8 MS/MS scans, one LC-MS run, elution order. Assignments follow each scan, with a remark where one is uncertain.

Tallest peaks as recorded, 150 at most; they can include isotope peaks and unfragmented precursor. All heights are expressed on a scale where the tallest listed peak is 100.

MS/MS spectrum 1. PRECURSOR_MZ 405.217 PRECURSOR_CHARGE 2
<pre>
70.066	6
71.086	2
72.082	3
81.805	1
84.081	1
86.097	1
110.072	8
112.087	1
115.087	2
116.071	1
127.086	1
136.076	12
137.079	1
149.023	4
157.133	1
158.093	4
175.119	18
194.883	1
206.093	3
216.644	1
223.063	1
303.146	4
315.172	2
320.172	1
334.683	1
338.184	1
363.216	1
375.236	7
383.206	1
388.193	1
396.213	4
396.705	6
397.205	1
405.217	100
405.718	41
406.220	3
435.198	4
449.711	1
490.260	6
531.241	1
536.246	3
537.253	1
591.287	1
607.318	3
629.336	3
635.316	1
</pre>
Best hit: no reliable match

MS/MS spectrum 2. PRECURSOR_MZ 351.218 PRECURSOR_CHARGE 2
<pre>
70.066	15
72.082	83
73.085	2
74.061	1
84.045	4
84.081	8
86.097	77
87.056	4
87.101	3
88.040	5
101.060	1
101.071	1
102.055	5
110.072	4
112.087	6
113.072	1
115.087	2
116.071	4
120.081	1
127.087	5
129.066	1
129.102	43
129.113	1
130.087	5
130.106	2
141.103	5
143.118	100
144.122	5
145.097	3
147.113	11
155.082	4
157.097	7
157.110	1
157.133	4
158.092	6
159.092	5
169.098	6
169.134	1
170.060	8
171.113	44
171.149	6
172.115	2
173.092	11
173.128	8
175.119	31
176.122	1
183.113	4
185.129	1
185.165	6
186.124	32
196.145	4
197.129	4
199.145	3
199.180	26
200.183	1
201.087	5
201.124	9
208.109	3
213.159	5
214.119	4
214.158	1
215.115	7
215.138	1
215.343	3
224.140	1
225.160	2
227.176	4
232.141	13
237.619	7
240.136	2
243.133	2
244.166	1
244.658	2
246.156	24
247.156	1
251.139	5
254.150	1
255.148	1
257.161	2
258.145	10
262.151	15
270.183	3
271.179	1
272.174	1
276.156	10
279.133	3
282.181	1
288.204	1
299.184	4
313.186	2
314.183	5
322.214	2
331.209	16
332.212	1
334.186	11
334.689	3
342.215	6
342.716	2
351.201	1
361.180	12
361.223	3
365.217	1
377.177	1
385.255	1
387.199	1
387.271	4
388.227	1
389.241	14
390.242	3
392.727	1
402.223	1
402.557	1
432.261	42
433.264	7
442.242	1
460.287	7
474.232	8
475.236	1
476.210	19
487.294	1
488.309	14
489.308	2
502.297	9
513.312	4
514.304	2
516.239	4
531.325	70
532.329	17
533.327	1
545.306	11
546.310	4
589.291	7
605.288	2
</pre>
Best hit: AVVTVGR (confidence 0.80)
Annotated peaks: 143.118 [a2+]; 72.082 [imm. V]; 531.325 [y5+]; 171.113 [b2+]; 129.102 [int. VG-CO]; 432.261 [y4+]; 175.119 [y1+]; 532.329 [y5+ isotope]; 331.209 [y3+]; 232.141 [y2+]; 258.145 [int. TVG]; 201.124 [int. VT]; 173.128 [int. VT-CO]; 215.115 [y2-NH3+]; 157.097 [int. VG]; 433.264 [y4+ isotope]; 158.092 [y1-NH3+]; 171.149 [int. VV-CO]; 342.215 [parent-H2O++]; 112.087 [imm. R-NH3]; 144.122 [a2+ isotope]; 314.183 [y3-NH3+]; 183.113 [int. VT-H2O]; 513.312 [y5-H2O+]; 199.145 [int. VV]; 270.183 [b3+]; 240.136 [int. TVG-H2O]; 514.304 [y5-NH3+]; 130.106 [int. VG-CO isotope]; 73.085 [imm. V isotope]; 342.716 [parent-H2O++ isotope]; 172.115 [b2+ isotope]; 257.161 [y5-H2O++]; 129.113 [imm. R]; 74.061 [imm. T]; 332.212 [y3+ isotope]; 176.122 [y1+ isotope]; 157.110 [y1-H2O+]

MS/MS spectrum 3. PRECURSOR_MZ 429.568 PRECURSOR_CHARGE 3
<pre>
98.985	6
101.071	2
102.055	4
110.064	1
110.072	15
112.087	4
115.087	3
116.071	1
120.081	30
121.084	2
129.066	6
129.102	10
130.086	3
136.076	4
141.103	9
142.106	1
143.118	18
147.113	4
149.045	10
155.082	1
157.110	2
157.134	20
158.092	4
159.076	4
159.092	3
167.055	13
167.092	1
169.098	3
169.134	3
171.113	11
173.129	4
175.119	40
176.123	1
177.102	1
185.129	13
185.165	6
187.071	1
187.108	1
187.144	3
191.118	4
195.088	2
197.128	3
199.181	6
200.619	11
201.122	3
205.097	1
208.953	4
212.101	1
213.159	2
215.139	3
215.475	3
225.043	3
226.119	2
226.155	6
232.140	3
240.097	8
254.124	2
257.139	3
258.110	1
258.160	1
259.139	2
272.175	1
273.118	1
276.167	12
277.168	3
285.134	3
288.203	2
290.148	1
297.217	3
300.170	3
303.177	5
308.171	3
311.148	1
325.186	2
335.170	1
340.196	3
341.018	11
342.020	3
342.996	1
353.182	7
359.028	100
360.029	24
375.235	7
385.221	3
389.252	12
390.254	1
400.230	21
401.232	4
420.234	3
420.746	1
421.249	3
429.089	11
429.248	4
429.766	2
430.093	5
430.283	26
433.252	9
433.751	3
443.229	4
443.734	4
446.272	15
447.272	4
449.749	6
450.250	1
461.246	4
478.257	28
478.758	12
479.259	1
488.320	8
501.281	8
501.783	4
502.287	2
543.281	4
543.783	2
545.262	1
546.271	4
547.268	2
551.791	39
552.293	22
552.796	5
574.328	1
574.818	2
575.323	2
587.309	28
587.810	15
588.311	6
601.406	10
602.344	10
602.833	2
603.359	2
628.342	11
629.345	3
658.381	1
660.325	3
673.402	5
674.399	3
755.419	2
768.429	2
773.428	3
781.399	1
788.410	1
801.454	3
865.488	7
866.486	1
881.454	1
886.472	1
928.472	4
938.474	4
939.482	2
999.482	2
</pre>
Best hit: IAFGGGRPAGLDR (confidence 0.85)
Source protein: Aldehyde dehydrogenase (FRAAL4114, Q0RIB4)
Annotated peaks: 175.119 [y1+]; 551.791 [y11++]; 120.081 [imm. F]; 478.257 [y10++]; 587.309 [y12++]; 552.293 [y11++ isotope]; 157.134 [a2+]; 587.810 [y12++ isotope]; 185.129 [b2+]; 478.758 [y10++ isotope]; 628.342 [y6+]; 449.749 [y9++]; 588.311 [y12++ 2nd isotope]; 552.796 [y11++ 2nd isotope]; 158.092 [y1-NH3+]; 112.087 [imm. R-NH3]; 938.474 [y10-NH3+]; 543.281 [y11-NH3++]; 443.229 [y4-NH3+]; 385.221 [y3-H2O+]; 629.345 [y6+ isotope]; 543.783 [y11-NH3++ isotope]; 939.482 [y10-NH3+ isotope]; 226.119 [int. PAG]; 121.084 [imm. F isotope]; 157.110 [y1-H2O+]; 273.118 [y2-NH3+]; 450.250 [y9++ isotope]; 881.454 [y9-NH3+]; 479.259 [y10++ 2nd isotope]; 176.123 [y1+ isotope]; 290.148 [y2+]

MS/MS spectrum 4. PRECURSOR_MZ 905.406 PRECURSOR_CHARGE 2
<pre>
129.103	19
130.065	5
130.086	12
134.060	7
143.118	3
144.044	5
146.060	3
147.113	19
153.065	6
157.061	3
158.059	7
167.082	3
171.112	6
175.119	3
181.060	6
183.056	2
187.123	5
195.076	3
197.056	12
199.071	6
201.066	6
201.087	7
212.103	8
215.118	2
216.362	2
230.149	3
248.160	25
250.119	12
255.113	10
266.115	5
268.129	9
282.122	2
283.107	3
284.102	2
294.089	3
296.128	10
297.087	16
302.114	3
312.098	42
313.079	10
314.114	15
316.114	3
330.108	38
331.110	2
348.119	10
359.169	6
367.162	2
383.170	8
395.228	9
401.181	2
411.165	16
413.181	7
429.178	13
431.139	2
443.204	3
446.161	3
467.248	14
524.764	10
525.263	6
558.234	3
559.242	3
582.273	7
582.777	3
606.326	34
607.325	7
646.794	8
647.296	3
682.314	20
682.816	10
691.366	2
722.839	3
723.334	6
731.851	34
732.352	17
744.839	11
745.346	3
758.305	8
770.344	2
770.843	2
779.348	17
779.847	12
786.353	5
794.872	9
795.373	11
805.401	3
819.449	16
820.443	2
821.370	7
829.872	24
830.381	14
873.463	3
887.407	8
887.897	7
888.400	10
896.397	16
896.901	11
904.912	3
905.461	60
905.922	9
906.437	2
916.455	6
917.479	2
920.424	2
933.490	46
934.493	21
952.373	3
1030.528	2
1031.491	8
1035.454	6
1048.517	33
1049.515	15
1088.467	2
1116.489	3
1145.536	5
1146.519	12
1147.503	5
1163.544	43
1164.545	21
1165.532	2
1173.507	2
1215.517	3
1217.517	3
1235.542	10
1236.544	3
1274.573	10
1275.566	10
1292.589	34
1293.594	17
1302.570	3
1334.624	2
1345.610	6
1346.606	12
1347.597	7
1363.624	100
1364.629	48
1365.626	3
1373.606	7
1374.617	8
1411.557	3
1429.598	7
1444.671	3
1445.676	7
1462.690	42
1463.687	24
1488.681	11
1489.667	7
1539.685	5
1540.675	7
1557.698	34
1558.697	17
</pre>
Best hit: unidentified

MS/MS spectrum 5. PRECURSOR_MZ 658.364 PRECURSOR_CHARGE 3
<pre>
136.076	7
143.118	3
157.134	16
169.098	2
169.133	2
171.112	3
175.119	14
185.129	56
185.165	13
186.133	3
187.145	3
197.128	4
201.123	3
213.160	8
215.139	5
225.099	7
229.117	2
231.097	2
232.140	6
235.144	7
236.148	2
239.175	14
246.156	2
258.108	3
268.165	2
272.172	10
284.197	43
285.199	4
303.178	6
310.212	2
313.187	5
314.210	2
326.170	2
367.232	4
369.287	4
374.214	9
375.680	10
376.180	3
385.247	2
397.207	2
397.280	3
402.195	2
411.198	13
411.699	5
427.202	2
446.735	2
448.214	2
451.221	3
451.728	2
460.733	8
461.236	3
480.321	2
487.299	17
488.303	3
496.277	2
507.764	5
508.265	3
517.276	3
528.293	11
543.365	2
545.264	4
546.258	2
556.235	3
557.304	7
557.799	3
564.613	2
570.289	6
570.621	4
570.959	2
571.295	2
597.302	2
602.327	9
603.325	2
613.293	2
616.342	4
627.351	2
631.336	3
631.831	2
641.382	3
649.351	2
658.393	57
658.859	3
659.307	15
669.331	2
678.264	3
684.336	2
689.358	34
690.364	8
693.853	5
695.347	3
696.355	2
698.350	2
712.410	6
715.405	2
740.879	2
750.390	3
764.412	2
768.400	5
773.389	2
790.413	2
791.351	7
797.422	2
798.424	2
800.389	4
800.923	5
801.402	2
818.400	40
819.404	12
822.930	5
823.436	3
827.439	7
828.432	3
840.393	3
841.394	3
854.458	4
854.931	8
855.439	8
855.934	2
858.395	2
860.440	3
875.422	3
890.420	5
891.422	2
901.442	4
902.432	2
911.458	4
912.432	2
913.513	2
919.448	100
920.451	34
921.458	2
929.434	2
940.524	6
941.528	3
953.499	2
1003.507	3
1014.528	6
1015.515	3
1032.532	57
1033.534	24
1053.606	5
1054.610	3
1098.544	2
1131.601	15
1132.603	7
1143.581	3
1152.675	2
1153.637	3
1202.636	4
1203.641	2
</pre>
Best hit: no confident match

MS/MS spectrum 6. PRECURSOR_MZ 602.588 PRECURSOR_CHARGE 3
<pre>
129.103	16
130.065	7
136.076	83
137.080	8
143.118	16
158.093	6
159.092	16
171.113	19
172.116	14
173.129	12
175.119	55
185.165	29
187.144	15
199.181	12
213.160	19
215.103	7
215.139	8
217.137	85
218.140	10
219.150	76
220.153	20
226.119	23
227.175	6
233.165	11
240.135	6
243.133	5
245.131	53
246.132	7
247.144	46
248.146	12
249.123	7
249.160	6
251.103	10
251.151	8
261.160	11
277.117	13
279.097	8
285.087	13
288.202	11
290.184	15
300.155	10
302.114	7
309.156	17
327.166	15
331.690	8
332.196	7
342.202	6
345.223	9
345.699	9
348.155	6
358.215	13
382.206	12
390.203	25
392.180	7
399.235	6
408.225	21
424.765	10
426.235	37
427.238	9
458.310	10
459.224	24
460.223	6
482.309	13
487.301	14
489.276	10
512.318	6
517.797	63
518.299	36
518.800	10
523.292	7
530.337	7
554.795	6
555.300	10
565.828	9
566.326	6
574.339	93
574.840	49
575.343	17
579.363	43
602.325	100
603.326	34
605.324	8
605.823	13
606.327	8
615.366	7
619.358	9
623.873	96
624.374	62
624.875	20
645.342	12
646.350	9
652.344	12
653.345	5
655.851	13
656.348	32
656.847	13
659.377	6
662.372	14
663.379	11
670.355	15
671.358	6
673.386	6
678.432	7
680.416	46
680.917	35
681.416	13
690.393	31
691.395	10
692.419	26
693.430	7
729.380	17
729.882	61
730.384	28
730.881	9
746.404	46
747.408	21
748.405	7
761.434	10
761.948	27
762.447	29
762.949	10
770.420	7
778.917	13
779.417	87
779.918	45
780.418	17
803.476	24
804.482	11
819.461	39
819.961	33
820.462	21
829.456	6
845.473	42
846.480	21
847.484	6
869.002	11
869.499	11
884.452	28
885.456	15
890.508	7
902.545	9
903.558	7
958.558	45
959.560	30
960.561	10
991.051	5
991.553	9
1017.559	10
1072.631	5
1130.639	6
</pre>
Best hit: no peptide assigned

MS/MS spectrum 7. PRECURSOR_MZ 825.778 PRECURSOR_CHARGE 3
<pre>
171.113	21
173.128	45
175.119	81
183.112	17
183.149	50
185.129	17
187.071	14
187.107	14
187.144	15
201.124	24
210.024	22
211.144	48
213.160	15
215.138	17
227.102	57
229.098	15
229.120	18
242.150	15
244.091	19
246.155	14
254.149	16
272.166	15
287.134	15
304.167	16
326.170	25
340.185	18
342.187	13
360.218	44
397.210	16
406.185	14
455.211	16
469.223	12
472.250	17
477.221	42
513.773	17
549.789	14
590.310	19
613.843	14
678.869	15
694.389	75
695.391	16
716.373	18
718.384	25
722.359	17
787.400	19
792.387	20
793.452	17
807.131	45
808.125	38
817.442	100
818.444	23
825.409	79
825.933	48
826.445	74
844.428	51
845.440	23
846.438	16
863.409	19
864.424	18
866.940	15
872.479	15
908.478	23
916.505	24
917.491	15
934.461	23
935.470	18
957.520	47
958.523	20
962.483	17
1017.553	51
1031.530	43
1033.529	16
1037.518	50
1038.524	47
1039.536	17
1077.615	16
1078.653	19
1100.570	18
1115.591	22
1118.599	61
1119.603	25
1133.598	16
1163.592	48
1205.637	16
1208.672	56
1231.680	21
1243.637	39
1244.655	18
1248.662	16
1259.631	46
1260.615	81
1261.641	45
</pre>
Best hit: no peptide assigned

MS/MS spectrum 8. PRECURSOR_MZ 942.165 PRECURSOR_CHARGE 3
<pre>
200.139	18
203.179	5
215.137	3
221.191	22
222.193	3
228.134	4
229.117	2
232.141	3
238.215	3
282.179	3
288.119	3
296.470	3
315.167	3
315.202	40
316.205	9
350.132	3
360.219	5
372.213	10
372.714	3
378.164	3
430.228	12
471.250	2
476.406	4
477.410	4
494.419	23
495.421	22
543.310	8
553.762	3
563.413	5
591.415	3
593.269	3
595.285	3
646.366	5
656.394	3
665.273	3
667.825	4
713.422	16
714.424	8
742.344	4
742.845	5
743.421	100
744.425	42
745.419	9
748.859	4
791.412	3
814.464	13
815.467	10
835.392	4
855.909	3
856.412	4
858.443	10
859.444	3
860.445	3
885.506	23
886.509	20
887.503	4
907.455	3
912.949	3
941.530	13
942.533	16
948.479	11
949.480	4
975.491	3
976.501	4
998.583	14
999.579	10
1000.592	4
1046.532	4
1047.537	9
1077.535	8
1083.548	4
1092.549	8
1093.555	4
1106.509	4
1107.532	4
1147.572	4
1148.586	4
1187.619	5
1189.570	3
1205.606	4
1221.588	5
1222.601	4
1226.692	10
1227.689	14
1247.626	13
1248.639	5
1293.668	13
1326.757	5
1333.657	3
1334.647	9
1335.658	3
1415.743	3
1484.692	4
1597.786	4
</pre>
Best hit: none found

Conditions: The sample was taken from Frankia alni ACN14a. Conditions of this sample: strain: ACN14a. The digesting enzyme was trypsin. Spectra from Q Exactive.